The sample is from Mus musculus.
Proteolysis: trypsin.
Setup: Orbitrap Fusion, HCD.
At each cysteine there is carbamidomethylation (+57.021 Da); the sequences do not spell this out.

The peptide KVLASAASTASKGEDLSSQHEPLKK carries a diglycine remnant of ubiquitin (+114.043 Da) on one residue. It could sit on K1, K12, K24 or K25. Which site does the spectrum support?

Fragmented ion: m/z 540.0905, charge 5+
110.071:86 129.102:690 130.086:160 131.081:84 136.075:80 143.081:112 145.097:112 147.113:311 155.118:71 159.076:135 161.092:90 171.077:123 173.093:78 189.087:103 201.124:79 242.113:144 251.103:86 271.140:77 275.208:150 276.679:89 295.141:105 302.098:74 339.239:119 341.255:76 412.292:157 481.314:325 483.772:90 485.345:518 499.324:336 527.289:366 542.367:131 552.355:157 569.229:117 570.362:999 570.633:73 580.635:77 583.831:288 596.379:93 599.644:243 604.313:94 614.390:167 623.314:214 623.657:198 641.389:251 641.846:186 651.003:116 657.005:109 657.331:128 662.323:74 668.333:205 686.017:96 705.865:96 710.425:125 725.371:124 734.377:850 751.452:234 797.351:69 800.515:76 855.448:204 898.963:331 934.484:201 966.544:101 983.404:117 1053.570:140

The position is K12, as in KVLASAASTASK[GG]GEDLSSQHEPLKK. The signal assigned to b(5) at 499.324, b(6) at 570.362 and y(15)^2 at 898.963 is compatible with K12 and not with K1. Take y(4) at 485.345, y(9)^2 at 527.289 and y(13)^2 at 734.377: this evidence fits K12 and not K24. Compatible with y(4) at 485.345, y(9)^2 at 527.289 and y(13)^2 at 734.377: K12. Not compatible: K25.

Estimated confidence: near certain, 99%
Fragment annotation: y(1) (147.113), y(2) (275.208), y(4) (485.345), y(5) (614.390), y(6) (751.452), y(8) (966.544), y(8)^2 (483.772), y(9) (1053.570), y(9)^2 (527.289), y(10)^2 (583.831), y(12)^2 (705.865), y(13)^2 (734.377), y(14)^2 (855.448), y(14)^3 (570.633), y(15)^2 (898.963), y(15)^3 (599.644), y(16)^2 (934.484), y(17)^3 (657.005), y(18)^3 (686.017), b(3) (341.255), b(4) (412.292), b(5) (499.324), b(6) (570.362), y(1)-18 (129.102), y(1)-17 (130.086), y(5)-18 (596.379), y(13)-18^2 (725.371), b(5)-18 (481.314), b(6)-18 (552.355), b(6)-18^2 (276.679), b(8)-18 (710.425), a(6) (542.367), internal AS-28 (131.081), internal AA (143.081), internal TA-28 (145.097), internal AS (159.076), internal ST-28 (161.092), internal ST-18 (171.077), internal TA (173.093), internal ST (189.087), internal LS (201.124), internal GED (302.098), internal PLK (339.239), H immonium (110.071)